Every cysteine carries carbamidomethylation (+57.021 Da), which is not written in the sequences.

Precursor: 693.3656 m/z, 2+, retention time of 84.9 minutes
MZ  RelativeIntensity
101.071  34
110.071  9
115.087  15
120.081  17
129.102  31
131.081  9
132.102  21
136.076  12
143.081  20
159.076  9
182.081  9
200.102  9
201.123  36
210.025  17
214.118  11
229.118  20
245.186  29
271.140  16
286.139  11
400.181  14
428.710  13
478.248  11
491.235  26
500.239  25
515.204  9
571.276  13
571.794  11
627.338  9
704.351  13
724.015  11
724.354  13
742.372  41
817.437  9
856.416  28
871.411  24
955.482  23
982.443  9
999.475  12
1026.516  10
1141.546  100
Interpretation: AAQEDKVNVADIL
Match probability: 99%
Mods: none
Molecular formula: C59H100N16O22
Mass error: -2.3 ppm
Matched intensity: 67%
Cleavages seen: 10 of 12
From protein: Ankyrin-2 (ANK2, Q01484)
Protein positions: 702-714
Species: Homo sapiens
Observed mass: 1384.717 Da
Residues the ladder does not order: K6-V7
Peaks accounted for:
b11+: 1141.546
b7+: 742.372
int DI-CO: 201.123
imm(Q): 101.071
y2+: 245.186
b8+: 856.416
b9+: 955.482
y1+: 132.102
b2+: 143.081
int DI: 229.118
b3+: 271.140
a2+: 115.087
b4+: 400.181
b7-H2O+: 724.354
b8++: 428.710
b11++: 571.276
b9++: 478.248
int VAD: 286.139
int VN: 214.118
b10+: 1026.516
b5+: 515.204
y6-NH3+: 627.338
int AQ: 200.102

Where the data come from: Sample from Homo sapiens. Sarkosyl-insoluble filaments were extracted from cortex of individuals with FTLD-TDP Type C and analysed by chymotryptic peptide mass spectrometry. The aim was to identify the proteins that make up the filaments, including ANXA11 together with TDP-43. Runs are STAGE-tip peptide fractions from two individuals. The protease here was chymotrypsin. The instrument in this experiment was Q Exactive Plus; ions were fragmented by HCD.